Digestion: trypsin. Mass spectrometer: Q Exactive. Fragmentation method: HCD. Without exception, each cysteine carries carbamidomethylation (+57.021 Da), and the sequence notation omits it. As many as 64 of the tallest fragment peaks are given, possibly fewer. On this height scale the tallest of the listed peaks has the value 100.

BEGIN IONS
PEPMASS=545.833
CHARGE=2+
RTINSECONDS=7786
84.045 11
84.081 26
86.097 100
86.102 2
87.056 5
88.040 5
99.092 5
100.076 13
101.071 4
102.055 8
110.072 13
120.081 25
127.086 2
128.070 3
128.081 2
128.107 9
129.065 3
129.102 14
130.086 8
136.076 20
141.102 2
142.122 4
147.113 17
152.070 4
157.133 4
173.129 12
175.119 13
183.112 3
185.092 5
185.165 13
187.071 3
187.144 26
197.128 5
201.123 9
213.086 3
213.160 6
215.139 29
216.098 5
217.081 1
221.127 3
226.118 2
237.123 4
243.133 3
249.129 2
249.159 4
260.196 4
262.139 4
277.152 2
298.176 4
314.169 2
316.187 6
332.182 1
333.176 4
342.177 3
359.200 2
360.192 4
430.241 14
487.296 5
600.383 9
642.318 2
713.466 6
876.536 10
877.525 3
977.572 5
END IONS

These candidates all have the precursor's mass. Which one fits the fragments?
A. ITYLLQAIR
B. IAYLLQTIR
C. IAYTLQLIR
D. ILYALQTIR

Answer: A (ITYLLQAIR).

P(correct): 0.99
Peak identities: 84.05 imm. Q-NH3; 86.10 imm. L/I; 101.07 imm. Q; 136.08 imm. Y; 175.12 y_1; 187.14 a_2; 197.13 b_2-H2O; 215.14 b_2; 249.16 internal YL-CO; 277.15 internal YL; 360.19 b_3-H2O; 487.30 y_4; 600.38 y_5; 713.47 y_6; 876.54 y_7; 977.57 y_8